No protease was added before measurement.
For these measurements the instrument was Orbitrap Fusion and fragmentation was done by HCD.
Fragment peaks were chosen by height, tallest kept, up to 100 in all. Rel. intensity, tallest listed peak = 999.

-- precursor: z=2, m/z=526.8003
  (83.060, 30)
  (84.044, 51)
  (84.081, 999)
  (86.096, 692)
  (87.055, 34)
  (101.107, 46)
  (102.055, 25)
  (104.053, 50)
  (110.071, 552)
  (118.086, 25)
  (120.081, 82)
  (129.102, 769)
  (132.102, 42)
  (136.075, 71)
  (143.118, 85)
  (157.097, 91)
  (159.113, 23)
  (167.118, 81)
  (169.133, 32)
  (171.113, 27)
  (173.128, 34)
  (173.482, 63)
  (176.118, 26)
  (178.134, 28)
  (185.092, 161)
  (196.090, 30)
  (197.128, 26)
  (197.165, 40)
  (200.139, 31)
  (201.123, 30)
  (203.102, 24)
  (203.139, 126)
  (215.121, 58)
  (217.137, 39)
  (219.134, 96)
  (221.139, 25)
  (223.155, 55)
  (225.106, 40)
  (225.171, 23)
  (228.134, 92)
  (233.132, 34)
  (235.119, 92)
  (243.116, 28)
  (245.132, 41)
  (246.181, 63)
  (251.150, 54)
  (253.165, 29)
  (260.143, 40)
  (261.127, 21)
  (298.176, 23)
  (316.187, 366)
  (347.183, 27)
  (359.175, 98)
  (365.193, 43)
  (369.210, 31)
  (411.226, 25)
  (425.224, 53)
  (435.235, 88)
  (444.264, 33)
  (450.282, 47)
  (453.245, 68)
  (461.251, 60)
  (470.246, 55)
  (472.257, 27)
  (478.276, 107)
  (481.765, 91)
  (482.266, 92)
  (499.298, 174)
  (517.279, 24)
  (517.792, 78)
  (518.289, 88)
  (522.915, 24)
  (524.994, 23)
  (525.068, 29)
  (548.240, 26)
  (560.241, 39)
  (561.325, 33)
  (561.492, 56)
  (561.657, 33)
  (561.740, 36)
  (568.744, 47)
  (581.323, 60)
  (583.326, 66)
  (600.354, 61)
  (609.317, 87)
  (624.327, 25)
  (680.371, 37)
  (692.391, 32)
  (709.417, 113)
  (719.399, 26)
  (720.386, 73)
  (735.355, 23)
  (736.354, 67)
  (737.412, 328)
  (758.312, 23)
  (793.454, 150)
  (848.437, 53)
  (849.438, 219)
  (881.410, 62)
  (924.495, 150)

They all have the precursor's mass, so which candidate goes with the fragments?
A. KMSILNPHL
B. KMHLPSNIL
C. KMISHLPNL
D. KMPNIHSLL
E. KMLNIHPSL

Answer: E
Matches among the b and y ions: 5 for A, 5 for B, 6 for C, 5 for D and 12 for E.

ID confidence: confident, 99%
Fragment ions:
132.102 → y1
219.134 → y2
316.187 → y3
453.245 → y4
680.371 → y6
793.454 → y7
924.495 → y8
260.143 → b2
600.354 → b5
737.412 → b6
369.210 → b6++
461.251 → b8++
201.123 → y2-H2O
298.176 → y3-H2O
435.235 → y4-H2O
243.116 → b2-NH3
470.246 → b4-NH3
583.326 → b5-NH3
719.399 → b6-H2O
720.386 → b6-NH3
101.107 → a1
709.417 → a6
517.792 → precursor-H2O++
518.289 → precursor-NH3++
359.175 → internal-MLN
365.193 → internal-NIH
472.257 → internal-MLNI
478.276 → internal-LNIH
84.081 → K-NH3 immonium
86.096 → L/I immonium
87.055 → N immonium
104.053 → M immonium
110.071 → H immonium